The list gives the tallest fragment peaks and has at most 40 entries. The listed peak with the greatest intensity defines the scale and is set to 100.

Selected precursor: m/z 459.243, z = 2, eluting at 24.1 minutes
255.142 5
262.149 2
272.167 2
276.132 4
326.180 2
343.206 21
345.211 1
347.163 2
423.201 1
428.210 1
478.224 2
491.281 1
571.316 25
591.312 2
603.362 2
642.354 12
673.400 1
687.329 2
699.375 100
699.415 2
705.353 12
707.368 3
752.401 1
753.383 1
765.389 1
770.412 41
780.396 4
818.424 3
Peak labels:
mz,ion
255.142,y2-NH3
272.167,y2
276.132,b3
326.180,y3-NH3
343.206,y3
347.163,b4
571.316,y5
642.354,y6
699.375,y7
752.401,y8-H2O
753.383,y8-NH3
770.412,y8
Candidate peptides:
- FAGALDAPR 99%
Modifications: none
Calculated monoisotopic mass: 916.4767 Da
Intensity explained: 84%
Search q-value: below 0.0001

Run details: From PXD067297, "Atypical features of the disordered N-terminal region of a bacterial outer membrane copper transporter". organism=Caulobacter vibrioides NA1000. The proteins underwent trypsin digestion. The data come from timsTOF Pro.